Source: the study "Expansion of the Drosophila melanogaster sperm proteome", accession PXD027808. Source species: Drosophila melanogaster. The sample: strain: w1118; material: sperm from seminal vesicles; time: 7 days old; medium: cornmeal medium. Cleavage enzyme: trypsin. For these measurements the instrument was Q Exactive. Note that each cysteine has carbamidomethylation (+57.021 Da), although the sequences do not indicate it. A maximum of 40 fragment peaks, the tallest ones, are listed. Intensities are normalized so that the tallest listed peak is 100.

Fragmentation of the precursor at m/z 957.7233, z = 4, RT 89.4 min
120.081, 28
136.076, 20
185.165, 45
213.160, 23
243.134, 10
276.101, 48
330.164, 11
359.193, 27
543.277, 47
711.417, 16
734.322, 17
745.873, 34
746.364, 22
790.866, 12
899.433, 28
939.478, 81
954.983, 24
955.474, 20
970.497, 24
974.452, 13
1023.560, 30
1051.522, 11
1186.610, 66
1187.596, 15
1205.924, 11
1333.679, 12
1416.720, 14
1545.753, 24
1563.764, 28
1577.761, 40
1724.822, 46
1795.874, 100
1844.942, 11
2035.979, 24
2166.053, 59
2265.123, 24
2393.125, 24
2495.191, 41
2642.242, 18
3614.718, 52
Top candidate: IVLDRNPTNYFTEVEQLAFSPAHM[+15.9949]VPGIEPSPDK
Assignment confidence: 0.90
Not ruled out: n/a
Modified residues: oxidation on M24
Chemical formula: C172H263N43O54S
Monoisotopic mass: 3826.8876 Da
Cleavages seen: 15 of 33
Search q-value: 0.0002
Order not shown by the fragments: I1-V2, L3-N6, P7-N9, T12-E13, E15-Q16, P21-V25, P26-E29, P30-S31, P32-K34
Annotation:
| m/z | ion |
|---|---|
| 120.08 | imm F |
| 136.08 | imm Y |
| 185.17 | a2 |
| 213.16 | b2 |
| 243.13 | IE internal |
| 330.16 | TEV internal |
| 359.19 | y3 |
| 543.28 | y5 |
| 711.42 | b6 |
| 745.87 | y14++ |
| 939.48 | y9 |
| 954.98 | y18++ |
| 1023.56 | b9 |
| 1186.61 | b10 |
| 1205.92 | y32+++ |
| 1333.68 | b11 |
| 1416.72 | b12-H2O |
| 1545.75 | b13-H2O |
| 1563.76 | b13 |
| 1577.76 | y15 |
| 1724.82 | y16 |
| 1795.87 | y17 |
| 2166.05 | y20 |
| 2265.12 | y21 |
| 2495.19 | y23 |
| 2642.24 | y24 |